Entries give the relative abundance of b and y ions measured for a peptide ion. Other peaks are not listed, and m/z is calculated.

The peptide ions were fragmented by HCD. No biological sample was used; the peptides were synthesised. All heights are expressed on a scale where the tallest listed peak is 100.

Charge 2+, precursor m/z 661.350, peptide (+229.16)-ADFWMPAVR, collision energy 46
175.119	60	y1+
274.187	5	y2+
301.207	14	b1+
345.224	2	y3+
416.234	100	b2+
442.277	22	y4+
563.303	64	b3+
573.318	9	y5+
749.382	41	b4+
759.397	4	y6+
880.422	14	b5+
906.465	25	y7+
1021.492	2	y8+

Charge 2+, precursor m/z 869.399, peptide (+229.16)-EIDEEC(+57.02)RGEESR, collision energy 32
175.119	32	y1+
262.151	90	y2+
359.213	33	b1+
391.194	22	y3+
472.297	21	b2+
576.241	56	y9++
577.258	30	y5+
587.324	100	b3+
690.296	41	y11++
716.366	29	b4+
738.827	16	b10++
782.343	29	b11++
845.409	47	b5+
893.389	29	y7+
1022.432	12	y8+
1151.475	44	y9+
1161.541	12	b7+
1347.605	16	b9+
1476.647	48	b10+

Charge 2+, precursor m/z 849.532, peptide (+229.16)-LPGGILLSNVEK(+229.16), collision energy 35
343.254	100	b1+
376.276	26	y1+
440.307	2	b2+
497.328	3	b3+
505.318	19	y2+
554.350	7	b4+
604.387	11	y3+
667.434	10	b5+
678.408	9	y11++
718.430	11	y4+
780.518	10	b6+
805.462	29	y5+
893.602	5	b7+
918.546	16	y6+
1031.630	12	y7+
1094.677	5	b9+
1193.745	3	b10+
1201.735	5	y9+
1258.757	3	y10+
1322.788	3	b11+
1355.810	44	y11+

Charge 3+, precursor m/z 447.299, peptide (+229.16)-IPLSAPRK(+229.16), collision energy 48
315.218	3	y3++
343.254	100	b1+
350.737	2	y4++
376.276	32	y1+
394.253	3	y5++
440.307	6	b2+
450.795	1	y6++
499.321	21	y7++
553.391	13	b3+
629.430	1	y3+
711.460	2	b5+
787.499	2	y5+
900.583	1	y6+
997.636	4	y7+

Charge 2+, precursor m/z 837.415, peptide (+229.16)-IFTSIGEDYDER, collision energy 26
175.119	15	y1+
304.162	100	y2+
343.254	36	b1+
419.188	1	y3+
490.323	12	b2+
582.252	33	y4+
591.370	9	b3+
678.402	7	b4+
697.279	8	y5+
791.486	12	b5+
848.508	4	b6+
883.343	9	y7+
977.551	10	b7+
996.427	3	y8+
1083.459	6	y9+
1092.578	30	b8+
1184.507	10	y10+
1331.575	24	y11+
1370.668	57	b10+
1499.710	7	b11+

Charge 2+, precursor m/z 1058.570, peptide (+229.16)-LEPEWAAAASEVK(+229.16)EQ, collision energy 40
343.254	87	b1+
472.297	100	b2+
569.350	5	b3+
633.377	22	y3+
698.392	25	b4+
732.445	13	y4+
861.488	4	y5+
884.472	11	b5+
948.520	8	y6+
955.509	11	b6+
1019.557	7	y7+
1026.546	9	b7+
1090.594	6	y8+
1097.583	6	b8+
1161.631	5	y9+
1168.620	3	b9+
1232.668	4	y10+
1255.652	2	b10+
1384.695	2	b11+
1418.748	1	y11+
1644.843	1	y13+

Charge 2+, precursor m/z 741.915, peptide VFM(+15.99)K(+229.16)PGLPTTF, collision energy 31
166.086	15	y1+
247.144	6	b2+
267.134	40	y2+
368.182	5	y3+
394.180	3	b3+
424.749	4	b5++
453.259	5	b6++
465.234	72	y4+
509.801	25	b7++
558.328	4	b8++
578.318	6	y5+
732.393	28	y7+
751.437	61	b4+
848.490	3	b5+
905.512	20	b6+
1018.596	100	b7+
1089.651	10	y8+
1216.696	7	b9+

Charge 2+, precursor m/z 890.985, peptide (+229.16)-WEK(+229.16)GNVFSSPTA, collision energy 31
191.103	7	y2+
288.155	56	y3+
375.187	12	y4+
416.250	6	b1+
462.219	1	y5+
545.292	8	b2+
586.845	30	b6++
609.288	3	y6+
660.379	52	b7++
703.895	61	b8++
747.411	100	b9++
795.938	3	b10++
846.461	28	b11++
902.550	3	b3+
1073.614	5	b5+
1172.683	6	b6+
1236.679	3	y10+
1319.751	5	b7+
1365.721	1	y11+
1406.783	5	b8+
1493.815	6	b9+

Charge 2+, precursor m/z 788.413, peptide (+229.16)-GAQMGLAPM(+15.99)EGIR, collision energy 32
175.119	50	y1+
287.192	17	b1+
345.224	50	y3+
358.229	33	b2+
486.287	33	b3+
617.328	17	b4+
674.349	33	b5+
787.433	50	b6+
858.471	100	b7+